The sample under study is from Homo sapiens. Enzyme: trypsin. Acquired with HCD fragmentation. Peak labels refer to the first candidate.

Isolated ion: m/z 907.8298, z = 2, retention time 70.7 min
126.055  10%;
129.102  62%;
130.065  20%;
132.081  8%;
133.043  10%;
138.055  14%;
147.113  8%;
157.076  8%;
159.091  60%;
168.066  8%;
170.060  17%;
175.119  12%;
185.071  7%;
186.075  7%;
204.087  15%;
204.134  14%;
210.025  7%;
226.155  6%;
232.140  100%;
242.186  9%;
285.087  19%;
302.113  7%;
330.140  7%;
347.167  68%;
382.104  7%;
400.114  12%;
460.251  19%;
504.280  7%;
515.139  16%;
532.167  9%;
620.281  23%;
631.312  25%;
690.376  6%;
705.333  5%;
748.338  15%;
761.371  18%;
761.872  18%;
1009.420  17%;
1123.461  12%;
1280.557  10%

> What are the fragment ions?
y1 (175.119) | y2 (232.140) | y3 (347.167) | y4 (460.251) | y5 (620.281) | y6 (748.338) | y8 (1009.420) | y9 (1123.461) | b2 (302.113) | b4 (532.167) | y3-NH3 (330.140) | imm(C(cam)) (133.043) | imm(W) (159.091)

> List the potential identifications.
1) WDDDC[+57.0215]NTC[+57.0215]QC[+57.0215]LN[+0.9840]GR 99%